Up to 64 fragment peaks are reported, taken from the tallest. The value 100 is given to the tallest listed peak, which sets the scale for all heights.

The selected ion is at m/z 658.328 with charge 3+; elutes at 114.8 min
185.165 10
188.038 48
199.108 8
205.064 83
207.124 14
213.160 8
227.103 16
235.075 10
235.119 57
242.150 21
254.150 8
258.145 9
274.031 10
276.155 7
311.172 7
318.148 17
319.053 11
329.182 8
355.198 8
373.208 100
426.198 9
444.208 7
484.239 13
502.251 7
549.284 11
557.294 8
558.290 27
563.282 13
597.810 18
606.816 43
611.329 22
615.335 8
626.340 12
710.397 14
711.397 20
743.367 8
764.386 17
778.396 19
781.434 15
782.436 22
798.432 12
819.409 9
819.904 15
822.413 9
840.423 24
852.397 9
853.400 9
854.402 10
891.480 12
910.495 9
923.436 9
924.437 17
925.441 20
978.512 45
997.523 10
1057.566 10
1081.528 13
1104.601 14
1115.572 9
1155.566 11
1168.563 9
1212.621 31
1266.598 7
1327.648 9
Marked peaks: 276.155 y2, 373.208 y3, 502.251 y4, 615.335 y5, 778.396 y6, 891.480 y7, 978.512 y8, 1115.572 y9, 558.290 y9^2, 1212.621 y10, 606.816 y10^2, 1327.648 y11, 764.386 y13^2, 205.064 b2, 318.148 b3, 258.145 y2-H2O, 355.198 y3-H2O, 484.239 y4-H2O, 549.284 y9-H2O^2, 597.810 y10-H2O^2, 819.409 y14-H2O^2, 819.904 y14-NH3^2, 254.150 b3-CH4SO, 199.108 EP-CO internal, 207.124 PH-CO internal, 227.103 EP internal, 235.119 PH internal, 242.150 LQ internal, 311.172 LQS-H2O internal, 329.182 LQS internal, 444.208 QSLD internal
Top candidate: GM(ox)LQSLDPHSIYLEPEK
Match probability: 99%
Modified residues: oxidation on M2
Formula: C87H137N21O29S
Matched intensity: 60%
From protein: Carboxyl-terminal protease (ctpA-1, Q8KD83)
Order taken from the database: G1-M2, S5-L6, E16-K17

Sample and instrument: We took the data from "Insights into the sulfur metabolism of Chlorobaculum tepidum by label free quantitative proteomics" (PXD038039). This sample is of Chlorobaculum tepidum TLS origin. Sample conditions: material: whole cell lysate; time: 40 hours post incubation. Peptides were generated by digestion with trypsin. These are HCD spectra.